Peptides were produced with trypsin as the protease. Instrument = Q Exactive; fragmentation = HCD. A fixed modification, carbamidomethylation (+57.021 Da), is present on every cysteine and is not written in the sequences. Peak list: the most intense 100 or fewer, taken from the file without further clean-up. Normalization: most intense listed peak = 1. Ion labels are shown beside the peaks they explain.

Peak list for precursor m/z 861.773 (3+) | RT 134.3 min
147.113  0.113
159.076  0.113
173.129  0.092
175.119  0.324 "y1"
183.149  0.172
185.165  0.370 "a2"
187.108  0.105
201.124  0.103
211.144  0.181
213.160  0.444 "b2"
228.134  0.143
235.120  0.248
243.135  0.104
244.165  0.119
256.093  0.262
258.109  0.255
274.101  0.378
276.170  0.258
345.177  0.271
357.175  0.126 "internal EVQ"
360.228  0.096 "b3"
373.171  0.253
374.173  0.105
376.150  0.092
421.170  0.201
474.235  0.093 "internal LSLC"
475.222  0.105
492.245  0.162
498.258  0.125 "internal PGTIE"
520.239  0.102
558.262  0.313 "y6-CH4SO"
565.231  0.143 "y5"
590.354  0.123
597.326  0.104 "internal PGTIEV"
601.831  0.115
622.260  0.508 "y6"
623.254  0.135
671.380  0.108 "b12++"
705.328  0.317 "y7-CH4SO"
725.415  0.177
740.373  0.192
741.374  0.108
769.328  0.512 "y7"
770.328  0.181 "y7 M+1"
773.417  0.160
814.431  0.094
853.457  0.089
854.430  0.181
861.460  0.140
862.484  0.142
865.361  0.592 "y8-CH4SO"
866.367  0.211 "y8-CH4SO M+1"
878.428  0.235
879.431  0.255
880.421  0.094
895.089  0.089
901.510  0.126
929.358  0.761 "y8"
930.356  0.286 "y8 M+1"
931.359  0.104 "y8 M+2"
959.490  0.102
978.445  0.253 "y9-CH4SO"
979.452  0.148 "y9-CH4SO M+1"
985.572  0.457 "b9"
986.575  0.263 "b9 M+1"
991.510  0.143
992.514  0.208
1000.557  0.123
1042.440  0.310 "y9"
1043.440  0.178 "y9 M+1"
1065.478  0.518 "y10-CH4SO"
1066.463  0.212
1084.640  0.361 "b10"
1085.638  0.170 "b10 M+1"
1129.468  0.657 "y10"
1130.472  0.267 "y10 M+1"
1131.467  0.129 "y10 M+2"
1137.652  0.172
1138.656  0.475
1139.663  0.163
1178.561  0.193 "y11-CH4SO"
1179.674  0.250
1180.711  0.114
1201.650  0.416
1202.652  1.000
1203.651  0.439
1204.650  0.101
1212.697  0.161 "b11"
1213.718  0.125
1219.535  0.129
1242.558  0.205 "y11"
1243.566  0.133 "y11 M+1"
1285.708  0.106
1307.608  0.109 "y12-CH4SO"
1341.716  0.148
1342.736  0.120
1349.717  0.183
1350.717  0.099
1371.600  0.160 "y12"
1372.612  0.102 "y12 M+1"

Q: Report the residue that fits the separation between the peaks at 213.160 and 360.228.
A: The separation is 147.068, consistent with phenylalanine (F) at residue mass 147.068.

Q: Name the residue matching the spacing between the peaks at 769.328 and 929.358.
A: The separation is 160.030, consistent with cysteine (C) with carbamidomethylation at residue mass 160.031.

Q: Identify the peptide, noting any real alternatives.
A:
* VLFKPGTIEVQELSLCFGGM[Oxidation]ADR (confidence 99%)